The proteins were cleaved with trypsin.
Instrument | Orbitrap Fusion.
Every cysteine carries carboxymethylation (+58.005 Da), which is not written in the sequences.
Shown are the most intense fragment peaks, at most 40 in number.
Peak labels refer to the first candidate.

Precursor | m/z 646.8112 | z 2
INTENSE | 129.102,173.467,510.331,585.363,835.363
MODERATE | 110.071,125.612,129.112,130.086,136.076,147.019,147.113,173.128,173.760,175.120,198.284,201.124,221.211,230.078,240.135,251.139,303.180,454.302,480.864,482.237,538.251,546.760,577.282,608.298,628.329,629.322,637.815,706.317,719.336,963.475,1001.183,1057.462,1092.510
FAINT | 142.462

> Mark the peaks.
175.12: y1 +R; 303.18: y2 +Q; 577.28: y4 +LC; 706.32: y5 +E; 835.36: y6 +E; 963.48: y7 +K; 482.24: y7 2+; 1092.51: y8 +E; 546.76: y8 2+; 201.12: b2 +SL; 538.25: y8-NH3 2+; 173.13: a2; 637.82: p-H2O 2+

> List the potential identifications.
SLEKEELCQR
Probability: 99%
Could also be: none in contention

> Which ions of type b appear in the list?
b2.